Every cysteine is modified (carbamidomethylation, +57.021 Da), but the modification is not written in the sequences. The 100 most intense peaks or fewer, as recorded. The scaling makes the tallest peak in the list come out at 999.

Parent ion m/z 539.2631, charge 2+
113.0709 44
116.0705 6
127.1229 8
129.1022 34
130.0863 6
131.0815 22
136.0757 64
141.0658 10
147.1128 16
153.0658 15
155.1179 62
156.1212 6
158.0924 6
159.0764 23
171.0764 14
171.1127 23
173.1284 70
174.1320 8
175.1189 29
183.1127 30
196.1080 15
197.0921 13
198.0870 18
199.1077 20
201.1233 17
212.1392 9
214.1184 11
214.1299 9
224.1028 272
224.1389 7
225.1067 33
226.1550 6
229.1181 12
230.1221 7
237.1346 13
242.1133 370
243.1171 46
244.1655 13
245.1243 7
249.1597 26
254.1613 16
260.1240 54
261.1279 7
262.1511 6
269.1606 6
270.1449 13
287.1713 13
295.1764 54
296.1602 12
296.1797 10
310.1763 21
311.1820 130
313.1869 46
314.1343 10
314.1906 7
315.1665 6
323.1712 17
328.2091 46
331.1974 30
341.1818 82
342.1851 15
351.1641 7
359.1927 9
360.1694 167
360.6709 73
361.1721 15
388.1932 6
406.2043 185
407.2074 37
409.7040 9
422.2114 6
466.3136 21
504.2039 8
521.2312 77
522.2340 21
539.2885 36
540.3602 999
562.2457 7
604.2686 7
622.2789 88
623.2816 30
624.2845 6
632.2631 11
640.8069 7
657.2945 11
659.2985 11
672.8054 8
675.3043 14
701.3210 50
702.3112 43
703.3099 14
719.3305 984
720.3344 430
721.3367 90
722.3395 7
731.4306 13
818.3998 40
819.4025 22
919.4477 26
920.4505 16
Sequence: ASTVPTDGSSR
How sure: near certain
Not ruled out: none
Formula: C42H72N14O19 | Cleavages seen: 8 of 10 | From protein: Mitochondrial antiviral-signaling protein (MAVS, Q7Z434) | Precursor neutral mass: 1076.512 Da | Stretches of unproven order: A1-S2, G8-S9
Interpreted peaks: y7 719.3305; y7 13C 720.3344; b3-18 242.1133; y4 406.2043; y7(2+) 360.1694; y7 13C2 721.3367; y6 622.2789; b4-18 341.1818; y5 521.2312; y7(2+) 13C 360.6709; int(TV-28) 173.1284; b3 260.1240; y7-18 701.3210; b3-18 13C 243.1171; y7-17 702.3112; y8 818.3998; y4 13C 407.2074; int(TV-18) 183.1127; y6 13C 623.2816; a4 331.1974; y1 175.1189; y9 919.4477; b2 159.0764; int(PT-28) 171.1127; y8 13C 819.4025; a2 131.0815; y5 13C 522.2340; int(PT) 199.1077; int(TV) 201.1233; y9 13C 920.4505; b4-18 13C 342.1851; y7(2+) 13C2 361.1721; y7-17 13C 703.3099; b2-18 141.0658; int(PTD) 314.1343; b4 359.1927; y8(2+) 409.7040; y5-17 504.2039; int(TV-28) 13C 174.1320; y7 13C3 722.3395; b3 13C 261.1279; y2-17 245.1243; y6-18 604.2686; y7-18(2+) 351.1641; y2 262.1511; y1-17 158.0924; y4-18 388.1932; y6 13C2 624.2845

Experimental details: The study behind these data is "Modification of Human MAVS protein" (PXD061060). Origin (species): Homo sapiens. The proteins were cleaved with trypsin. These are HCD spectra acquired on Orbitrap Exploris 480.